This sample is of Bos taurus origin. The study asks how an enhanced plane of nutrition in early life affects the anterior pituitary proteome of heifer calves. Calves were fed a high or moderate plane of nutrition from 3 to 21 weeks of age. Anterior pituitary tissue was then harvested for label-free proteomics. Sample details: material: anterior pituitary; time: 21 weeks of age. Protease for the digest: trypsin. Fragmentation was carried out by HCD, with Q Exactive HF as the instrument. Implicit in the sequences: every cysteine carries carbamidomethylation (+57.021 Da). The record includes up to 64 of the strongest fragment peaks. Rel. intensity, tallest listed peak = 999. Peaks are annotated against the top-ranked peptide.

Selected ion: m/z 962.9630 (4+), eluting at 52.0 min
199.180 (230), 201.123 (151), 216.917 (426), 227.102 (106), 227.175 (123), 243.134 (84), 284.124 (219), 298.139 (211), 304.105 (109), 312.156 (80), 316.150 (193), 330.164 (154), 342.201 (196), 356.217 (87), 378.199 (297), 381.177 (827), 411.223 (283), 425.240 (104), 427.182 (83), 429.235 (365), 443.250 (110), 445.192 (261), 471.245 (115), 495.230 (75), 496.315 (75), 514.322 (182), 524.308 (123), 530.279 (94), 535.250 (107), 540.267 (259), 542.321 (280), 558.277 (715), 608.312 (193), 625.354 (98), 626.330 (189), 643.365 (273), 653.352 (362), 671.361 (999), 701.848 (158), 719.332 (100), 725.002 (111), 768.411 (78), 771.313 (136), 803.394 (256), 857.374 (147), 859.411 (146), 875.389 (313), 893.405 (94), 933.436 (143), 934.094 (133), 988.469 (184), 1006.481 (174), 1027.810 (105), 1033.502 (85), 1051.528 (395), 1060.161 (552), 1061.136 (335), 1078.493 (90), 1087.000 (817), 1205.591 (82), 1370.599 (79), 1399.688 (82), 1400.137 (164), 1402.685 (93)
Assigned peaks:
378.199,y4
803.394,y9
1402.685,y14
701.848,y14^2
859.411,y17^2
1087.000,y21^2
725.002,y21^3
933.436,y28^3
1027.810,y31^3
1060.161,y32^3
227.175,b2
342.201,b3
429.235,b4
542.321,b5
671.361,b6
768.411,b7
1051.528,b10
1205.591,b12
1078.493,y21-17^2
411.223,b4-18
524.308,b5-18
653.352,b6-18
199.180,a2
514.322,a5
643.365,a6
201.123,SL internal
227.102,EP internal
243.134,LE internal
284.124,PGE internal
298.139,LDS-18 internal
312.156,SLE-18 internal
316.150,LDS internal
330.164,SLE internal
381.177,EPPG internal
445.192,DSLE internal
535.250,PPGEPG internal
Suggested sequence: LLDSLEPPGEPGPSSSIPENDTVDGREEKPAAADSSGK (strong)
Chemical formula: C161H258N44O65
Calculated monoisotopic mass: 3847.8236 Da
Precursor mass error: -0.2 ppm
Protein: Trafficking from ER to golgi regulator (TFG, A0A3Q1LKM6)
Residues: 119-156
Protein's organism: Bos taurus
Residues whose order the peaks leave open: P8-E10, P11-G12, P13-I17, P18-D21, T22-D24, G25-K29, P30-D34, S35-K38